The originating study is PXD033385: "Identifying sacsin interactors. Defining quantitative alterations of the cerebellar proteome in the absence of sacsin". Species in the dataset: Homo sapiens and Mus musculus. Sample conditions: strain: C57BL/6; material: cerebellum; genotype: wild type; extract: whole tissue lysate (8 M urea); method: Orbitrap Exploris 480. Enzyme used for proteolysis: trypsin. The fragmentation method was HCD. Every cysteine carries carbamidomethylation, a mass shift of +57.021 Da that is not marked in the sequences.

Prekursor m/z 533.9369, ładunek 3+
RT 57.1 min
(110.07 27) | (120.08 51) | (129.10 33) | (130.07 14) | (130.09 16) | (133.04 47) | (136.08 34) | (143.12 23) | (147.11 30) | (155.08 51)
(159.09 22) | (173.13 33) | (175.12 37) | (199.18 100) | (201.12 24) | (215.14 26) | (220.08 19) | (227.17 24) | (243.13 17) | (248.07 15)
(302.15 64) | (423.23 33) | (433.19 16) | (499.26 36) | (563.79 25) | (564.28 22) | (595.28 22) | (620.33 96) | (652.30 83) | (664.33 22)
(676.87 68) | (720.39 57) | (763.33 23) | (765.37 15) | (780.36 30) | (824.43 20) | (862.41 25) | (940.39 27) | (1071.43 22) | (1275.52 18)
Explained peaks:
- 175.12: y1
- 499.26: y7++
- 563.79: y8++
- 620.33: y9++
- 676.87: y10++
- 720.39: y11++
- 248.07: b2
- 133.04: a1
- 220.08: a2
- 120.08: imm F
- 136.08: imm Y
Hits:
* CSILEYRDFLQR 99%
Mods: only the fixed ones
Formula: C70H110N20O21S
Error: +0.8 ppm
Matched intensity: 35%
Backbone bonds with an ion: 6 of 11
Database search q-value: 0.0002
Likely co-fragmented peptide: IIPGFMCQGGDFTR (3+), giving b2 227.17, y3 423.23, y6 652.30, y7 780.36, y8 940.39, y9 1071.43, y11 1275.52